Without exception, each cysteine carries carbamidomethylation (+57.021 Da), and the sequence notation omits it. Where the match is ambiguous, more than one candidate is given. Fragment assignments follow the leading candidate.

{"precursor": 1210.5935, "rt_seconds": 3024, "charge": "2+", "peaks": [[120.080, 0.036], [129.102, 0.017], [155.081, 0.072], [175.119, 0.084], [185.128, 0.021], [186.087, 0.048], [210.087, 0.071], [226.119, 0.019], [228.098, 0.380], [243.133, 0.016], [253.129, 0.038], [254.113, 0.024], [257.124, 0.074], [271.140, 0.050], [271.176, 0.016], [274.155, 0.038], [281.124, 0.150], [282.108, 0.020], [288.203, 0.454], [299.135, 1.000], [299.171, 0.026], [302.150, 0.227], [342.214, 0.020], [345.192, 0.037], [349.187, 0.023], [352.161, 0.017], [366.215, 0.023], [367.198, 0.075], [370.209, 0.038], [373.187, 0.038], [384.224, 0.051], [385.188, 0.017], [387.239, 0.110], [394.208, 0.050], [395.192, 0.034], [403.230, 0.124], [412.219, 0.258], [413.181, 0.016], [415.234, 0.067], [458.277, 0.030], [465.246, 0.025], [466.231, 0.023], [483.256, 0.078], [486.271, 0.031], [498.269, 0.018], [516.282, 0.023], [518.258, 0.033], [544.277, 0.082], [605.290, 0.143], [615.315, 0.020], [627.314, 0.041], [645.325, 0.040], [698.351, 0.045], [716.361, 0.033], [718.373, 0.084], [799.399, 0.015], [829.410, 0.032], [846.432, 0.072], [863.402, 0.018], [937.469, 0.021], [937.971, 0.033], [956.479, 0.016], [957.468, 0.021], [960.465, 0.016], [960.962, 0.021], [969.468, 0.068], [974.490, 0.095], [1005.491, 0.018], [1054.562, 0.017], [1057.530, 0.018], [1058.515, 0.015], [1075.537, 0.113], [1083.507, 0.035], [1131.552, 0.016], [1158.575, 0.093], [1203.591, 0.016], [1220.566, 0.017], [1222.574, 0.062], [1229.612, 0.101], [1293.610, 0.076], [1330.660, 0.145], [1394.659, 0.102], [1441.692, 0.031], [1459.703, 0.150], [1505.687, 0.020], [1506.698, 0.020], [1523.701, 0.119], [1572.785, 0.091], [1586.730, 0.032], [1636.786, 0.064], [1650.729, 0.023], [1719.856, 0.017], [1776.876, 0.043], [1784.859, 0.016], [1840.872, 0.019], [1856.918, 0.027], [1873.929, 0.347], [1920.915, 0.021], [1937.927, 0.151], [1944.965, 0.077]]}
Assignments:
  175.119 y1 +R
  288.203 y2 +I
  403.230 y3 +D
  518.258 y4 +D
  605.290 y5 +S
  718.373 y6 +L
  846.432 y7 +Q
  974.490 y8 +Q
  1075.537 y9 +T
  1222.574 y10 +M[Oxidation]
  1293.610 y11 +A
  1394.659 y12 +T
  1523.701 y13 +E
  1636.786 y14 +I
  1840.872 y16 +GF
  1937.927 y17 +P
  969.468 y17 2+
  228.098 b2 +[Acetyl]-AN
  299.135 b3 +A
  412.219 b4 +I
  483.256 b5 +A
  271.176 y2-NH3
  829.410 y7-NH3
  956.479 y8-H2O
  957.468 y8-NH3
  1057.530 y9-H2O
  1058.515 y9-NH3
  1158.575 y10-CH4SO
  1229.612 y11-CH4SO
  1330.660 y12-CH4SO
  1459.703 y13-CH4SO
  1505.687 y13-H2O
  1572.785 y14-CH4SO
  1719.856 y15-CH4SO
  1776.876 y16-CH4SO
  1873.929 y17-CH4SO
  1920.915 y17-NH3
  937.469 y17-CH4SO 2+
  960.465 y17-H2O 2+
  960.962 y17-NH3 2+
  1944.965 y18-CH4SO
  210.087 b2-H2O
  281.124 b3-H2O
  282.108 b3-NH3
  394.208 b4-H2O
  395.192 b4-NH3
  465.246 b5-H2O
  466.231 b5-NH3
  271.140 a3
  384.224 a4
  155.081 internal-PG
  185.128 internal-AI
  186.087 internal-NA
  226.119 internal-APG
  243.133 internal-IE
  257.124 internal-QQ
  299.171 internal-NAI
  302.150 internal-PGF
  370.209 internal-QQL
  373.187 internal-APGF
  415.234 internal-PGFI
  544.277 internal-PGFIE
  645.325 internal-PGFIET
  120.080 immonium F
  937.971 y17-CH4SO 2+ isotope
  1506.698 y13-H2O isotope
Shortlist:
#1 [Acetyl]-ANAIAPGFIETAM[Oxidation]TQQLSDDIR (low)
Observed mass: 2419.172 Da

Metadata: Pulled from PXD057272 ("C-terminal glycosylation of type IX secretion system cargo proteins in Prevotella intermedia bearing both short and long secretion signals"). The sample originates from Prevotella intermedia ATCC 25611 = DSM 20706. Experimental condition: strain: ATCC 25611; medium: brain-heart infusion and tryptic soy broth with hemin, vitamin K and cysteine; time: 24 h growth. The protease used was trypsin. Tandem mass spectra were obtained on Orbitrap Fusion Lumos.